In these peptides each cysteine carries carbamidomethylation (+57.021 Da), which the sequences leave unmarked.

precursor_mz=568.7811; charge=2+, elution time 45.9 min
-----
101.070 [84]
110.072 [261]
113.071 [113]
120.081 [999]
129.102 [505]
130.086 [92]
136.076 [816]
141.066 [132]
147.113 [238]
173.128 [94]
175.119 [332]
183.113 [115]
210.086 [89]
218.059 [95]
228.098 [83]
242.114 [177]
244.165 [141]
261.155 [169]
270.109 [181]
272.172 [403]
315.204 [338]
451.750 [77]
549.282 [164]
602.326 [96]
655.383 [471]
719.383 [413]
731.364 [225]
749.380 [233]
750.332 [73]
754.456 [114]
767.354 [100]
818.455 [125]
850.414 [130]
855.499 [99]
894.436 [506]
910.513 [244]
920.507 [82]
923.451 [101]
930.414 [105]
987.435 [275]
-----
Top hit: GCTVGIM[Oxidation]NIR 90%
Calculated mass: 1135.5478 Da
Error: -0.1 ppm
Explained intensity: 15%
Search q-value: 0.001
Order taken from the database: G1-C2, G5-I6, M7-I9
Peak identities:
175.12	y1
549.28	y4
719.38	y6
818.46	y7
218.06	b2
754.46	y7-CH4SO
855.50	y8-CH4SO

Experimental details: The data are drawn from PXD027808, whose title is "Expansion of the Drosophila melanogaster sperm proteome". Derived from Drosophila melanogaster. The sample: strain: w1118; material: sperm from seminal vesicles; time: 7 days old; medium: cornmeal medium. enzyme=trypsin. The mass spectrometer used for acquisition was Q Exactive.